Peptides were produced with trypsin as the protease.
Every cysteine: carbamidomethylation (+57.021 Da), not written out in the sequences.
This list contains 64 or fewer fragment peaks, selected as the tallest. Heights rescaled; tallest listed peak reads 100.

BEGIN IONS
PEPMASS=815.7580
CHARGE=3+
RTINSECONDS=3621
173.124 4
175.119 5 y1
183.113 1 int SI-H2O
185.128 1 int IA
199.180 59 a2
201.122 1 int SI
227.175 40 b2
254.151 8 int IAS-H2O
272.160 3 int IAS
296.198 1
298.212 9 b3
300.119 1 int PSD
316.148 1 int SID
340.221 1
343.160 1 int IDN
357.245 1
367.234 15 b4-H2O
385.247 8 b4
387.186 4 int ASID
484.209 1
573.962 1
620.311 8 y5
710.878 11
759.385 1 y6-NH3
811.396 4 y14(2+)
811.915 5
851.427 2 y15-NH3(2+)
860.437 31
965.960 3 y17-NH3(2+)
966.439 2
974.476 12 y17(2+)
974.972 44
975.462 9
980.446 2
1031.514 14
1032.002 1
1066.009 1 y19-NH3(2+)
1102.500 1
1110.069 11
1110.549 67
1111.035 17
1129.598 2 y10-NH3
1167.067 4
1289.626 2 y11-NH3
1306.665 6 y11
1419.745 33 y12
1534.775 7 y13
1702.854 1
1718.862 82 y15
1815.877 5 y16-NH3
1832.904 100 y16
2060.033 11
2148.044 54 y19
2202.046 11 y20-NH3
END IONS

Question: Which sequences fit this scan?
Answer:
- IIASIDNPSDICVISARPYGQR (confidence 0.99)

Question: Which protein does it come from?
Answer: Small ribosomal subunit protein uS2 (RPS0, A0A8S8ZKC6), residues 66 to 87.

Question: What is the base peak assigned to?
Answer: Peak at m/z 1832.904, assigned y16: the last 16 residues (NPSDICVISARPYGQR), charge 1+.

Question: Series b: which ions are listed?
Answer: b2, b3 and b4.